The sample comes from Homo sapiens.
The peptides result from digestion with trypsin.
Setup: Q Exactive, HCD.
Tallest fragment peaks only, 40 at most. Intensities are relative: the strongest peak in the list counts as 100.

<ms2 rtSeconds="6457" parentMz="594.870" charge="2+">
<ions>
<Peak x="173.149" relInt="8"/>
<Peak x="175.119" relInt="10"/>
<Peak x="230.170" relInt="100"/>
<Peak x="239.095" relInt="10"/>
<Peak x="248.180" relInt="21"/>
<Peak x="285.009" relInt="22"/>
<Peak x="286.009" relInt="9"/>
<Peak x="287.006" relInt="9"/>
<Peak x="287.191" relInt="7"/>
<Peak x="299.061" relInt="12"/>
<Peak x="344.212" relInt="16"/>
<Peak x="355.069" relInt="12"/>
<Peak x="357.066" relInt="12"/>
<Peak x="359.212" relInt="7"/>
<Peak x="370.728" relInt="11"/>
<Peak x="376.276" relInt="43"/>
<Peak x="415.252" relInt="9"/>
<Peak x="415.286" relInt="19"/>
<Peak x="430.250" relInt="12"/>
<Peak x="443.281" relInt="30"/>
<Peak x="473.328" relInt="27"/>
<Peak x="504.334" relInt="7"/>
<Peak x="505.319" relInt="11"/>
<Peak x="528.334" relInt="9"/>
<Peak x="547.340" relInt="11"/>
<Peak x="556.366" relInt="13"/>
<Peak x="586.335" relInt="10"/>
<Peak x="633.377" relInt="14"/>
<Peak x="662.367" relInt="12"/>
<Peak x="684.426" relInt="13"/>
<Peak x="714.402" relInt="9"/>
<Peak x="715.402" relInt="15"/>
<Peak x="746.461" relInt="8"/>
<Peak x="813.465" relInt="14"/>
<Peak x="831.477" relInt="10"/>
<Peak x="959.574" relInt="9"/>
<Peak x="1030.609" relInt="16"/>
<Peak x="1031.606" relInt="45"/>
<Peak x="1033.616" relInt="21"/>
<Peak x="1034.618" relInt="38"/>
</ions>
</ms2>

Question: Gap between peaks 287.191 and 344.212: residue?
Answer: A difference of 57.021 is observed; it matches glycine (G), residue mass 57.021.

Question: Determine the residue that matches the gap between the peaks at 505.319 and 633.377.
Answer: The peaks are 128.058 apart, matching glutamine (Q) with residue mass 128.059.

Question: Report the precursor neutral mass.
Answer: With 1.00728 as the proton mass, (m/z − 1.00728) × 2 = 1187.725 Da.

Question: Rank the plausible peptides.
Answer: [+229.1629]-GGVLQEK[+229.1629] 99%

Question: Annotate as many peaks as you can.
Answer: cleaved tag (230.17); y1 (376.28); b3 (443.28); a3 (415.29); b2 (344.21); y3 (633.38); b6 (813.47); b4 (556.37); b5 (684.43); y2 (505.32); y4 (746.46); b1 (287.19)

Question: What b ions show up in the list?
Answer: b1, b2, b3, b4, b5 and b6.

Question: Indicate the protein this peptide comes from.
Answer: Maestro heat-like repeat-containing protein family member 1 (MROH1, Q8NDA8), residues 1085 to 1091.

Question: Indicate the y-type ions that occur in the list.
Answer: y1, y2, y3 and y4.

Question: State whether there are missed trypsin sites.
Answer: No.